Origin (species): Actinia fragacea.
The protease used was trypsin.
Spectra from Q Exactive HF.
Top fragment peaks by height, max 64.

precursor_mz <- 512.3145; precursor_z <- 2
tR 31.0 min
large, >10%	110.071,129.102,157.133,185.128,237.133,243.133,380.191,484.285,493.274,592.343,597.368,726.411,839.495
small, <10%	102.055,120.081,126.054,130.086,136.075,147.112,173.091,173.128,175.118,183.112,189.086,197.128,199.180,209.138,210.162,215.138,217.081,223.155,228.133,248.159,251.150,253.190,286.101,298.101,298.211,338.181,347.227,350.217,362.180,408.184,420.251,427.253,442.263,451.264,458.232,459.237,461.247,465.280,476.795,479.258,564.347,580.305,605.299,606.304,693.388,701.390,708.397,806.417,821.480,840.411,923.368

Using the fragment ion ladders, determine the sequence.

Precursor neutral mass is 1022.614 Da (m/z 512.3145, charge state 2+).

From a start of water plus a proton (19.018), the y ions read from the C-terminal end:
y1 147.112: +128.094 = K
y2 248.159: +101.047 = T
y3 347.227: +99.068 = V
y4 484.285: +137.058 = H
y5 597.368: +113.083 = L/I
y6 726.411: +129.043 = E
y7 839.495: +113.084 = L/I
Last y ion to whole peptide (MH+): 184.13 = a gap (could be A + L/I, in either order)

b series, reading in from the N-terminus, initial value a proton (1.007):
b2 185.128: +184.121 = a gap (could be A + L/I, in either order)
b3 298.211: +113.083 = L/I
b4 427.253: +129.042 = E

What the steps support is (184.121 Da)LELHVTK; they leave the rest open. Each L may be isoleucine.

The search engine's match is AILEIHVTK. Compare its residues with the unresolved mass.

AI weighs 184.121, for the gap of 184.121.
Its calculated mass is 1022.612 Da, and the precursor gives 1022.614.

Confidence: 99%
Peak identities:
- 157.133: a2
- 839.495: y7
- 185.128: b2
- 726.411: y6
- 597.368: y5
- 484.285: y4
- 493.274: int(LEIH)
- 110.071: immonium H
- 380.191: int(EIH)
- 243.133: int(LE)
- 237.133: int(HV)
- 129.102: y1-18
- 215.138: int(LE-28)
- 347.227: y3
- 420.251: y7^2
- 479.258: int(EIHV)
- 130.086: y1-17
- 251.150: int(IH)
- 147.112: y1
- 248.159: y2
- 350.217: int(IHV)
- 708.397: y6-18
- 209.138: int(HV-28)
- 298.211: b3
- 427.253: b4
- 102.055: immonium E
- 338.181: int(HVT)
- 451.264: int(IHVT)
- 821.480: y7-18
- 223.155: int(IH-28)
- 362.180: int(EIH-18)
- 476.795: y8^2